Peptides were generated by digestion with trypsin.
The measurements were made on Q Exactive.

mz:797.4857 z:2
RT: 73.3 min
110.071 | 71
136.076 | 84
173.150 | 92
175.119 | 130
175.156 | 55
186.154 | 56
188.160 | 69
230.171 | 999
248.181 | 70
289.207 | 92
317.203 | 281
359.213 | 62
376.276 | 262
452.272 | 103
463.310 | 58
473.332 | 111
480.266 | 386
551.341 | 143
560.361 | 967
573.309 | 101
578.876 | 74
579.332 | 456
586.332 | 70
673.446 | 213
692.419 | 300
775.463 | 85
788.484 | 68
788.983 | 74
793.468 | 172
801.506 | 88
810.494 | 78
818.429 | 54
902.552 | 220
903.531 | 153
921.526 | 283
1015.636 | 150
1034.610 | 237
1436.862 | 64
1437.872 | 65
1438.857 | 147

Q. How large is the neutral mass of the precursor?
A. Take the m/z, subtract 1.00728, multiply what remains by 2, and you get 1592.957 Da.

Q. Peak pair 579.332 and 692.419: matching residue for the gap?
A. Peak-to-peak difference 113.087; matches leucine or isoleucine (L/I), residue mass 113.084.

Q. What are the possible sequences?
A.
1) [TMT6plex]-SYVLTQLPSK[TMT6plex], probability 0.99

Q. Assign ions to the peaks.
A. 136.076 imm(Y), 230.171 intact tag, 289.207 a1, 317.203 b1, 376.276 y1, 452.272 a2, 463.310 y2, 480.266 b2, 551.341 a3, 560.361 y3, 579.332 b3, 673.446 y4, 692.419 b4, 775.463 b5-H2O, 788.484 precursor-H2O(2+), 788.983 precursor-H2O(2+) iso1, 793.468 b5, 801.506 y5, 902.552 y6, 921.526 b6, 1015.636 y7, 1034.610 b7